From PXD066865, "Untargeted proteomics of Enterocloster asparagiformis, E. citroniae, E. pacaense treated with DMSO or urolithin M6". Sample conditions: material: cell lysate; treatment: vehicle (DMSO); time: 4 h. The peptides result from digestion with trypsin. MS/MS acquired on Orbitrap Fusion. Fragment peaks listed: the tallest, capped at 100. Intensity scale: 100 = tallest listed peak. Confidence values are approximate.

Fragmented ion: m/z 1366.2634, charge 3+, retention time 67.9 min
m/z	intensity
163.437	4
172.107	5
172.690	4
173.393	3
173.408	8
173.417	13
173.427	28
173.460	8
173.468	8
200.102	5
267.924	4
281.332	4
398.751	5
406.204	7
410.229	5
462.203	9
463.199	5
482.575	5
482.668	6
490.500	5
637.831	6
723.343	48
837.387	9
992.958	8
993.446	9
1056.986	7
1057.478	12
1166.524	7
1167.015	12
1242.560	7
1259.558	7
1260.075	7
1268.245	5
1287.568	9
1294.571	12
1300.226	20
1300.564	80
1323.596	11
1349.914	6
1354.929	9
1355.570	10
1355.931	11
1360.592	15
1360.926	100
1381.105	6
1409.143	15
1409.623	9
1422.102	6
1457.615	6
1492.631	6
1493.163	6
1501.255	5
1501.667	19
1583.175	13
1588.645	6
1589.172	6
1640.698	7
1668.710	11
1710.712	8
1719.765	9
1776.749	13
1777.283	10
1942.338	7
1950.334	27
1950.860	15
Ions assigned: y4 (406.204), y7 +PGY (723.343), y8 +N (837.387), y10 +GY (1057.478), y12 +GQ (1242.560), y14 +SQ (1457.615), y22²⁺ (1166.524), y25²⁺ +GGQ (1287.568), b2 +QA (200.102), y30-NH3²⁺ (1492.631), b27-NH3²⁺ (1355.570), a2 (172.107), parent-NH3³⁺ (1360.592)
Assignment: QAPSYNTGNYGQGNAGGQGYQRPSGESQGQGYNPGYGSSR (tentative)
Precursor neutral mass: 4095.768 Da